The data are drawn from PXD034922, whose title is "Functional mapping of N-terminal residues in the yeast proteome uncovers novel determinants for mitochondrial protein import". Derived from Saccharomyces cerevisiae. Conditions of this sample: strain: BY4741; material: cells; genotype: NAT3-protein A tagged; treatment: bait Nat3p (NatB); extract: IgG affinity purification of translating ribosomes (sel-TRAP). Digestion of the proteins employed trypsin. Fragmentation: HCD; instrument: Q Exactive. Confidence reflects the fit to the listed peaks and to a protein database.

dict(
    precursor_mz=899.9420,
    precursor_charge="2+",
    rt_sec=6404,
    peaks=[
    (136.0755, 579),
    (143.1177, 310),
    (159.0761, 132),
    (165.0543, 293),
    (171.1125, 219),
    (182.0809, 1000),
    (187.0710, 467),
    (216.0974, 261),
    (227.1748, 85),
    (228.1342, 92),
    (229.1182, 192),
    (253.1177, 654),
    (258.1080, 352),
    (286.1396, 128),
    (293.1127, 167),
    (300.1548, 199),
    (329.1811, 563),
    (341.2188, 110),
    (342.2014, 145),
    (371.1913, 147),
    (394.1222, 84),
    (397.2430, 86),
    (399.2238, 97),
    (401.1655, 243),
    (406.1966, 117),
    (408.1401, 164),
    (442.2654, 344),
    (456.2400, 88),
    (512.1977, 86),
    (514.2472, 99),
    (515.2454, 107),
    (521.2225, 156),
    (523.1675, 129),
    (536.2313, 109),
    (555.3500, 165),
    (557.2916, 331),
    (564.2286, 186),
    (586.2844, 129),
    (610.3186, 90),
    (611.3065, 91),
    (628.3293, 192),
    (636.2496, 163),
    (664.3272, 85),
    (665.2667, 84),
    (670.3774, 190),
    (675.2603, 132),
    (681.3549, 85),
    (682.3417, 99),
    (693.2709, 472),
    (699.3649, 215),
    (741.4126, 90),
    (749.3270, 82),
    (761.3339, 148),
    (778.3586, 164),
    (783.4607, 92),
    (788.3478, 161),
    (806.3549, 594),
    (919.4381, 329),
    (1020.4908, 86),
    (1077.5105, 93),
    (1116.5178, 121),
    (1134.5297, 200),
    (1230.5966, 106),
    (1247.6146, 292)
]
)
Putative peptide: GLDDYELITNLIDAAY
Confidence: 0.99
Mods: none
Calculated mass: 1797.8673 Da
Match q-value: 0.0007
Taxon: Saccharomyces cerevisiae
Precursor neutral mass: 1797.869 Da
Termini: one end was not made by the enzyme
Explained peaks: 182.08 -> y(1); 253.12 -> y(2); 806.35 -> b(7); 136.08 -> imm(Y); 329.18 -> internal-ITN; 693.27 -> b(6); 187.07 -> internal-DA; 258.11 -> internal-DAA; 442.27 -> internal-LITN; 919.44 -> b(8); 143.12 -> a(2); 1247.61 -> b(11); 216.10 -> internal-TN; 401.17 -> b(4); 171.11 -> b(2); 1134.53 -> b(10); 300.15 -> internal-IDA; 229.12 -> internal-LD; 564.23 -> b(5); 293.11 -> internal-YE; 408.14 -> internal-DYE; 778.36 -> a(7); 788.35 -> b(7)-H2O; 521.22 -> internal-DYEL; 371.19 -> internal-IDAA; 342.20 -> internal-LID; 159.08 -> internal-DA-CO; 675.26 -> b(6)-H2O; 523.17 -> internal-DDYE; 286.14 -> b(3); 1116.52 -> b(10)-H2O; 406.20 -> internal-YEL; 341.22 -> internal-NLI; 536.23 -> a(5); 1230.60 -> b(11)-NH3; 228.13 -> internal-NL; 1020.49 -> b(9); 227.17 -> internal-LI; 394.12 -> internal-DDY